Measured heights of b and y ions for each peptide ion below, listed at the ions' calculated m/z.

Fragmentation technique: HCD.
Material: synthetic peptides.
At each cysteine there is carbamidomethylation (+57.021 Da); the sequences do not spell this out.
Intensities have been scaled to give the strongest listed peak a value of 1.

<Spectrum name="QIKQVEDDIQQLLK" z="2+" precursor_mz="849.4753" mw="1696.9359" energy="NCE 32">
<mz_values>147.113 242.150 260.197 370.245 373.281 478.738 498.303 501.340 597.372 599.309 629.398 663.338 719.880 726.414 728.904 742.482 785.446 857.509 956.468 972.536 1069.552 1101.579 1197.611 1200.647 1328.706 1456.801</mz_values>
<intensity_values>0.36 0.38 0.42 0.15 0.25 0.09 0.21 0.30 0.15 0.15 0.25 0.06 0.04 0.04 0.89 0.28 0.04 0.38 0.19 0.40 0.15 0.94 0.13 1.00 0.57 0.34</intensity_values>
<assignment>"y1" "b2" "y2" "b3" "y3" "b8^2" "b4" "y4" "b5" "b10^2" "y5" "b11^2" "b12^2" "b6" "y12^2" "y6" "y13^2" "y7" "b8" "y8" "b9" "y9" "b10" "y10" "y11" "y12"</assignment>
</Spectrum>

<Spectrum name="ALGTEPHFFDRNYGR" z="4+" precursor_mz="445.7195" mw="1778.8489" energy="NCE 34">
<mz_values>175.119 185.128 232.140 333.178 390.691 395.204 404.528 436.879 464.225 509.247 532.583 537.759 606.289 654.815 665.348 719.337 769.860 798.371</mz_values>
<intensity_values>0.09 0.09 0.02 0.08 0.02 0.03 0.21 0.23 0.10 0.04 0.04 0.45 0.33 1.00 0.05 0.10 0.02 0.06</intensity_values>
<assignment>"y1" "b2" "y2" "y5^2" "y6^2" "y3" "y9^3" "y10^3" "y7^2" "y4" "y13^3" "y8^2" "y9^2" "y10^2" "y5" "y11^2" "y12^2" "y13^2"</assignment>
</Spectrum>

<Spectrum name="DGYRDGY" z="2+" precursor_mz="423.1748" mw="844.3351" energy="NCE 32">
<mz_values>173.056 182.081 239.103 336.119 337.151 492.220 510.231 607.247 664.269 673.294 730.315</mz_values>
<intensity_values>0.19 0.68 0.12 0.04 0.07 0.29 1.00 0.15 0.21 0.83 0.52</intensity_values>
<assignment>"b2" "y1" "y2" "b3" "y5^2" "b4" "y4" "b5" "b6" "y5" "y6"</assignment>
</Spectrum>

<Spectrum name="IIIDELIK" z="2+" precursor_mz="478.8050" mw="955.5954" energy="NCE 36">
<mz_values>147.113 227.175 260.197 340.259 373.281 455.286 502.324 584.329 617.350 697.413 730.435 843.519</mz_values>
<intensity_values>0.29 0.45 0.49 0.01 0.23 0.03 0.32 0.17 0.38 0.01 1.00 0.23</intensity_values>
<assignment>"y1" "b2" "y2" "b3" "y3" "b4" "y4" "b5" "y5" "b6" "y6" "y7"</assignment>
</Spectrum>

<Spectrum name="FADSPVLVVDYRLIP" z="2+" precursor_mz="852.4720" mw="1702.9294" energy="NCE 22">
<mz_values>116.071 219.113 229.155 334.140 421.172 498.340 518.225 617.293 642.390 661.403 681.856 685.906 730.377 738.398 776.430 794.940 829.445 875.499 928.514 974.567 1043.541 1087.651 1186.719 1283.772 1362.705 1370.804 1475.789 1485.831 1588.873</mz_values>
<intensity_values>0.12 0.06 0.04 0.06 0.17 0.03 0.02 0.08 0.06 0.07 0.08 0.02 0.12 0.56 0.11 1.00 0.15 0.23 0.06 0.15 0.03 0.09 0.02 0.13 0.01 0.03 0.04 0.02 0.06</intensity_values>
<assignment>"y1" "b2" "y2" "b3" "b4" "y4" "b5" "b6" "y11^2" "y5" "b12^2" "y12^2" "b7" "b13^2" "y6" "b14^2" "b8" "y7" "b9" "y8" "b10" "y9" "y10" "y11" "b12" "y12" "b13" "y13" "b14"</assignment>
</Spectrum>

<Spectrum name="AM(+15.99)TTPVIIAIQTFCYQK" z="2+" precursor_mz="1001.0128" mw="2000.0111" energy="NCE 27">
<mz_values>147.113 219.080 275.171 320.127 421.175 438.235 598.265 617.296 730.380 745.334 790.929 843.464 846.381 914.502 974.440 1087.524 1158.561 1271.645 1384.729 1483.798 1580.850 1681.898 1782.946</mz_values>
<intensity_values>0.02 0.28 0.05 0.12 0.19 0.07 0.14 0.08 0.10 0.11 0.08 0.07 0.20 0.03 0.22 0.25 0.48 0.48 0.35 0.02 1.00 0.06 0.05</intensity_values>
<assignment>"y1" "b2" "y2" "b3" "b4" "y3" "y4" "b6" "b7" "y5" "y13^2" "b8" "y6" "b9" "y7" "y8" "y9" "y10" "y11" "y12" "y13" "y14" "y15"</assignment>
</Spectrum>

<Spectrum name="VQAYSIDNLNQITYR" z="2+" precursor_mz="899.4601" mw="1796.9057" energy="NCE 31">
<mz_values>175.119 228.134 299.171 338.182 439.230 462.235 549.267 552.314 662.351 680.373 750.378 777.378 794.416 907.500 1004.505 1021.543 1118.548 1136.569 1249.654 1336.686 1499.749 1570.786</mz_values>
<intensity_values>0.12 1.00 0.81 0.13 0.44 0.06 0.03 0.18 0.03 0.15 0.02 0.07 0.41 0.20 0.07 0.50 0.02 0.93 0.42 0.94 0.45 0.65</intensity_values>
<assignment>"y1" "b2" "b3" "y2" "y3" "b4" "b5" "y4" "b6" "y5" "y12^2" "b7" "y6" "y7" "b9" "y8" "b10" "y9" "y10" "y11" "y12" "y13"</assignment>
</Spectrum>

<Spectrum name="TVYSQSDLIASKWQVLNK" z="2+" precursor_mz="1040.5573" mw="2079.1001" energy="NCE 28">
<mz_values>147.113 201.123 261.156 364.187 374.240 451.219 473.308 579.277 601.367 781.336 787.446 815.452 853.941 858.968 894.420 915.541 940.499 967.505 1002.573 1007.504 1073.610 1078.542 1186.694 1299.778 1414.805 1479.748 1501.837 1607.806 1629.896 1706.875 1716.928 1819.959</mz_values>
<intensity_values>0.08 0.35 0.50 0.23 0.38 0.11 0.22 0.07 0.13 0.19 0.30 0.07 0.06 0.42 0.19 0.20 0.70 0.08 0.47 0.14 1.00 0.05 0.43 0.32 0.26 0.07 0.42 0.08 0.13 0.11 0.16 0.05</intensity_values>
<assignment>"y1" "b2" "y2" "b3" "y3" "b4" "y4" "b5" "y5" "b7" "y6" "y14^2" "b15^2" "y15^2" "b8" "y7" "y16^2" "b17^2" "y8" "b9" "y9" "b10" "y10" "y11" "y12" "b13" "y13" "b14" "y14" "b15" "y15" "b16"</assignment>
</Spectrum>

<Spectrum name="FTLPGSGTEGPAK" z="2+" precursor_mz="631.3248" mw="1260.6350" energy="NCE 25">
<mz_values>147.113 249.123 362.207 372.224 450.725 507.267 659.336 746.368 803.389 900.442 1013.526</mz_values>
<intensity_values>0.01 0.15 0.03 0.02 0.63 0.38 0.03 0.03 0.06 1.00 0.08</intensity_values>
<assignment>"y1" "b2" "b3" "y4" "y10^2" "y11^2" "y7" "y8" "y9" "y10" "y11"</assignment>
</Spectrum>

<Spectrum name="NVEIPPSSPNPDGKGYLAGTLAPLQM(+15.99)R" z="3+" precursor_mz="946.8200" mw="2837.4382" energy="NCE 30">
<mz_values>175.119 214.119 343.161 456.245 553.298 660.350 731.387 796.435 844.471 853.948 902.475 945.519 947.471 1002.540 1008.023 1051.539 1073.577 1095.055 1143.581 1186.661 1192.107 1248.649 1406.746</mz_values>
<intensity_values>0.06 0.69 1.00 0.13 0.01 0.19 0.13 0.01 0.04 0.02 0.03 0.03 0.53 0.08 0.05 0.01 0.07 0.03 0.07 0.03 0.66 0.02 0.03</intensity_values>
<assignment>"y1" "b2" "b3" "b4" "b5" "y5" "y6" "y15^2" "y7" "y16^2" "y17^2" "y8" "b19^2" "y9" "y19^2" "y20^2" "y10" "y21^2" "y22^2" "y11" "y23^2" "y24^2" "y13"</assignment>
</Spectrum>

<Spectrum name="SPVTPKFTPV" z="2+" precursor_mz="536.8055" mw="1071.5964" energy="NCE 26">
<mz_values>185.092 215.139 284.160 316.187 344.705 385.208 429.740 478.266 493.289 591.350 688.403 757.424 789.451 858.472 888.519</mz_values>
<intensity_values>0.23 1.00 0.19 0.05 0.03 0.25 0.03 0.10 0.23 0.02 0.49 0.05 0.39 0.66 0.19</intensity_values>
<assignment>"b2" "y2" "b3" "y3" "y6^2" "b4" "b8^2" "b9^2" "y9^2" "y5" "y6" "b7" "y7" "b8" "y8"</assignment>
</Spectrum>

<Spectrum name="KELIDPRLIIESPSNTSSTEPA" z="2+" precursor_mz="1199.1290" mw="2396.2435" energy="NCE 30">
<mz_values>187.108 258.145 316.150 371.229 484.313 599.340 852.494 853.478 904.002 947.518 965.578 990.437 991.034 1041.557 1077.469 1078.662 1106.079 1154.605 1191.746 1320.789 1407.821</mz_values>
<intensity_values>0.30 0.03 0.02 0.05 0.06 1.00 0.01 0.04 0.06 0.06 0.01 0.05 0.05 0.08 0.03 0.05 0.55 0.03 0.05 0.07 0.04</intensity_values>
<assignment>"y2" "b2" "y3" "b3" "b4" "b5" "b7" "b15^2" "b16^2" "b17^2" "b8" "y10" "b18^2" "b19^2" "y11" "b9" "b20^2" "b21^2" "b10" "b11" "b12"</assignment>
</Spectrum>

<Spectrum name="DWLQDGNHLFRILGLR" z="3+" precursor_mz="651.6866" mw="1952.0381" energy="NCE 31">
<mz_values>175.119 302.114 415.198 494.327 562.856 619.878 648.388 705.902 769.931 826.473</mz_values>
<intensity_values>0.07 0.54 0.03 0.03 0.02 0.02 0.45 0.55 1.00 0.87</intensity_values>
<assignment>"y1" "b2" "b3" "y8^2" "y9^2" "y10^2" "y11^2" "y12^2" "y13^2" "y14^2"</assignment>
</Spectrum>